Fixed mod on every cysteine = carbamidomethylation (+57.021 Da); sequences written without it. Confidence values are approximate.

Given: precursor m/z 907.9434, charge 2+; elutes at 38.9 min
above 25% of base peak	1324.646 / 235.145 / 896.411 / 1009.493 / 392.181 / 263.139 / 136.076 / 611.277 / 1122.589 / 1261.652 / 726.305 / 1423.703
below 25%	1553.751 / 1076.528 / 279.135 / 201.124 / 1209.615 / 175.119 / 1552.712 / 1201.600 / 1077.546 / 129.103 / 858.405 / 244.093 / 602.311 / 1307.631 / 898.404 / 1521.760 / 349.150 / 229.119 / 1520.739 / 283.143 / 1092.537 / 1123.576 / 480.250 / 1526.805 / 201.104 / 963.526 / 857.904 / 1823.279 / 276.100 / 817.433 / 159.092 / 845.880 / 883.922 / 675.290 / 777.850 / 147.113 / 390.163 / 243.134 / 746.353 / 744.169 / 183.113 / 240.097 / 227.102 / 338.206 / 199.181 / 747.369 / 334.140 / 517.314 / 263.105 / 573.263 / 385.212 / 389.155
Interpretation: YVEVN[Deamidated]SILGIDSAYDR [0.99]
Modified residues: deamidation on N5; Calculated mass: 1813.8734 Da; Explained intensity: 61%; Protein match: UDP-glucose:glycoprotein glucosyltransferase 1 (UGGT1, Q9NYU2); Position in protein: 599-614; Organism: Homo sapiens; Neutral mass: 1813.872 Da; Order taken from the database: Y1-V2, G9-I10, S12-D15
Fragment ions:
* 136.076 = immonium Y
* 175.119 = y1
* 183.113 = internal SI-H2O
* 201.124 = internal SI
* 229.119 = internal VE
* 235.145 = a2
* 263.139 = b2
* 392.181 = b3
* 611.277 = y5
* 726.305 = y6
* 896.411 = y8
* 1009.493 = y9
* 1122.589 = y10
* 1209.615 = y11
* 1324.646 = y12
* 1423.703 = y13

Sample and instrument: The biological source of the sample is Homo sapiens. Sample details: run type: fraction series; strain: Hep3B; material: cells; health: hepatocellular carcinoma; method: Q Exactive, data-dependent LC-MS/MS; fraction: fraction 3. MS2 fragmentation method: HCD.